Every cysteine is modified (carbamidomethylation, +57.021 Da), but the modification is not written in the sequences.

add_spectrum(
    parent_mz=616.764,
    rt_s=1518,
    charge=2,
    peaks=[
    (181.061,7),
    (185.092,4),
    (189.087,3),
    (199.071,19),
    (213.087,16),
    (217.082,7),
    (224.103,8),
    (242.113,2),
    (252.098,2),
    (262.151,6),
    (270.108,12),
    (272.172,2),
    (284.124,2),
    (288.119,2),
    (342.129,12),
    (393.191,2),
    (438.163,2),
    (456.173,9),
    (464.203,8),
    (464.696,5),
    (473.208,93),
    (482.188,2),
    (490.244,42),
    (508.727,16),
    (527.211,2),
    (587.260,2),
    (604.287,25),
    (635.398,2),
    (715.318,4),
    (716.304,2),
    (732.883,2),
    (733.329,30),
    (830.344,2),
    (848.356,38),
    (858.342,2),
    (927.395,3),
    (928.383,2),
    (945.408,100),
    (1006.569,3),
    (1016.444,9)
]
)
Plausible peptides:
  ESAPDENPMSR (99%)
Formula: C48H77N15O21S
Explained intensity: 94%
Cleavages seen: 8 of 10
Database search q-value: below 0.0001
From protein: Kynurenine 3-monooxygenase (BNA4, G0S2M8)
Neutral mass: 1231.513 Da
Order not shown by the fragments: E1-S2, S10-R11
Annotated peaks:
262.151  y2
393.191  y3
490.244  y4
604.287  y5
733.329  y6
848.356  y7
945.408  y8
473.208  y8^2
1016.444  y9
508.727  y9^2
217.082  b2
288.119  b3
587.260  y5-NH3
715.318  y6-H2O
716.304  y6-NH3
830.344  y7-H2O
927.395  y8-H2O
928.383  y8-NH3
464.203  y8-H2O^2
464.696  y8-NH3^2
199.071  b2-H2O
270.108  b3-H2O
482.188  b5-H2O
189.087  a2
185.092  internal PD-CO
213.087  internal PD
284.124  internal APD
342.129  internal PDE
456.173  internal PDEN

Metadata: The origin of the sample is Thermochaetoides thermophila. Recorded for this sample: material: purified mitochondrial complex I. Proteolytic enzyme: trypsin. Data were collected with HCD fragmentation on Orbitrap Fusion Lumos.